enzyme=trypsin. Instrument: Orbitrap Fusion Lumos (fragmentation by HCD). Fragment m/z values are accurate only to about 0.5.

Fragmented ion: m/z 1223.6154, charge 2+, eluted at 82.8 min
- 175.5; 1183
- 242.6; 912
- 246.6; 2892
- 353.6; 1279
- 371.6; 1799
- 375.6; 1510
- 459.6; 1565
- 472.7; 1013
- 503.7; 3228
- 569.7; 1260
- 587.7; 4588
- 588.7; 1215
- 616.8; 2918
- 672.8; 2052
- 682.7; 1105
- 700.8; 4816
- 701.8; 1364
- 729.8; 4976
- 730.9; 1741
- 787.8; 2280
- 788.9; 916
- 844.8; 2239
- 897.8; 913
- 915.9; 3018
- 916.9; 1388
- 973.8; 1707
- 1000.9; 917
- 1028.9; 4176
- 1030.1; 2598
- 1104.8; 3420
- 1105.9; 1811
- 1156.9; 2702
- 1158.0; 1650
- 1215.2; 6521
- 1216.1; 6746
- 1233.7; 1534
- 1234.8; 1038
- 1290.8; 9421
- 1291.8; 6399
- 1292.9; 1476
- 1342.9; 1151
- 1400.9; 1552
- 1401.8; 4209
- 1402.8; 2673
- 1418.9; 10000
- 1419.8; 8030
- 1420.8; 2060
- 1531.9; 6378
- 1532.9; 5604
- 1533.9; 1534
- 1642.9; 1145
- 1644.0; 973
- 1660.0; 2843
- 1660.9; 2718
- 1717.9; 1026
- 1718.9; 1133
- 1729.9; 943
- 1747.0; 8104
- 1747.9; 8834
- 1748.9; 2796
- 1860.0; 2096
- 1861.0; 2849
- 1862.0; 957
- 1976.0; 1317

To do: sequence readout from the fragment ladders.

The precursor is at m/z 1223.6154, its charge is 2+, and its neutral mass is 2445.216 Da.

With water plus a proton (19.018) as the starting point, the y ladder from the C-terminus reads:
y1 175.5: +156.5 = R
y2 246.6: +71.1 = A
y3 375.6: +129.0 = E
y4 503.7: +128.1 = K/Q
y5 616.8: +113.1 = L/I
y6 729.8: +113.0 = L/I
y7 844.8: +115.0 = D
y8 973.8: +129.0 = E
y9 1104.8: +131.0 = M
y10 1233.7: +128.9 = E
y11 1290.8: +57.1 = G
y12 1418.9: +128.1 = K/Q
y13 1531.9: +113.0 = L/I
y14 1660.0: +128.1 = K/Q
y15 1747.0: +87.0 = S
y16 1860.0: +113.0 = L/I
Interval from the last y ion to the full peptide (MH+): 586.2 = an unassigned stretch

The b-ion series, read from the N-terminus, with a start of 1.007 (one proton):
b2 242.6: +241.6 = a gap that may be K/Q + L/I (this step gives no order)
b3 371.6: +129.0 = E
b4 472.7: +101.1 = T
b5 587.7: +115.0 = D
b6 700.8: +113.1 = L/I
b7 787.8: +87.0 = S
b8 915.9: +128.1 = K/Q
b9 1028.9: +113.0 = L/I
b10 1156.9: +128.0 = K/Q
b(n) 1342.9: +186.0 = a gap that may be W, or A + D, or E + G, or S + V (this step gives no order)
b(n) 1717.9: +375.0 = an unassigned stretch

These singly charged ions give only part of the sequence: [gap 241.6]ETDLS(K/Q)L(K/Q)GEMEDLL(K/Q)EAR. Each L may be isoleucine.

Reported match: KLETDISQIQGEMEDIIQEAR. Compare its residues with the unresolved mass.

KL weighs 241.179, for the gap of 241.6.
Peptide mass: 2445.206 Da (calculated).

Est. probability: 99%
Matched peaks:
- 175.5: y1 +R
- 246.6: y2 +A
- 375.6: y3 +E
- 503.7: y4 +Q
- 616.8: y5 +I
- 729.8: y6 +I
- 844.8: y7 +D
- 973.8: y8 +E
- 1104.8: y9 +M
- 1233.7: y10 +E
- 1290.8: y11 +G
- 1418.9: y12 +Q
- 1531.9: y13 +I
- 1660.0: y14 +Q
- 1747.0: y15 +S
- 1860.0: y16 +I
- 242.6: b2 +KL
- 371.6: b3 +E
- 472.7: b4 +T
- 587.7: b5 +D
- 700.8: b6 +I
- 787.8: b7 +S
- 915.9: b8 +Q
- 1028.9: b9 +I
- 1156.9: b10 +Q
- 1342.9: b12 +GE
- 1717.9: b15 +MED
- 1400.9: y12-H2O
- 353.6: b3-H2O
- 569.7: b5-H2O
- 682.7: b6-H2O
- 897.8: b8-H2O
- 672.8: a6
- 1000.9: a9
- 588.7: b5 isotope
- 701.8: b6 isotope
- 730.9: y6 isotope
- 788.9: b7 isotope
- 916.9: b8 isotope
- 1105.9: y9 isotope
- 1158.0: b10 isotope
- 1234.8: y10 isotope
- 1291.8: y11 isotope
- 1419.8: y12 isotope
- 1532.9: y13 isotope
- 1660.9: y14 isotope
- 1718.9: b15 isotope
- 1747.9: y15 isotope
- 1861.0: y16 isotope